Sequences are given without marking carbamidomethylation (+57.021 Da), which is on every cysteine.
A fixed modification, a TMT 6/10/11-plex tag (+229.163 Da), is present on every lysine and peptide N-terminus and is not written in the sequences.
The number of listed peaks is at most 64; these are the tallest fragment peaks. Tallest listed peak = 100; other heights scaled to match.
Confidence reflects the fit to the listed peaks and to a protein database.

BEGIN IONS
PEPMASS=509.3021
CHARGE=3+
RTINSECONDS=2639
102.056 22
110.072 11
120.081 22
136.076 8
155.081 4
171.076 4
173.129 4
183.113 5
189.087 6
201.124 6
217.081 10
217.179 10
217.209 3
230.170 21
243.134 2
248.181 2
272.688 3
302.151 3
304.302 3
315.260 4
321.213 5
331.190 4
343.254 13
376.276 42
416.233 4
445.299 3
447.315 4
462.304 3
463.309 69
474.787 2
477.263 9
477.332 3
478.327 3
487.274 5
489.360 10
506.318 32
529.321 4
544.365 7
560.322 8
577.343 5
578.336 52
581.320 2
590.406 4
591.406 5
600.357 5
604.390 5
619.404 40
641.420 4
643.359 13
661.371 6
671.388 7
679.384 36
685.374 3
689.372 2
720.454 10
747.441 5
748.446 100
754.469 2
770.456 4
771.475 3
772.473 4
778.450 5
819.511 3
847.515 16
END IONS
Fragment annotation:
376.276,y1 +K
463.309,y2 +S
578.336,y3 +D
679.384,y4 +T
778.450,y5 +V
343.254,b1 +L
506.318,b2 +Y
619.404,b3 +L
748.446,b4 +E
847.515,b5 +V
445.299,y2-18
560.322,y3-18
661.371,y4-18
331.190,y4-18^2+
315.260,a1
478.327,a2
591.406,a3
720.454,a4
173.129,int VT-28
183.113,int VT-18
189.087,int TD-28
201.124,int VT
217.081,int TD
243.134,int LE
102.056,imm E
136.076,imm Y
230.170,cleaved tag
Peptide call: LYLEVTDSK
Reliability: very strong, 99%
Modifications: only the fixed ones
Formula: C64[13C]8H118N12[15N]2O21
From protein: General vesicular transport factor p115 (Uso1, P41542)
Taxon: Rattus norvegicus
Residues whose order the peaks leave open: none

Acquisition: The sample analysed here came from Rattus norvegicus. Recorded for this sample: material: adenohypophysis; multiplexed conditions: negative control and GnRH (gonadorelin) treated. Digestion: trypsin. Instrument: Q Exactive HF (fragmentation by HCD).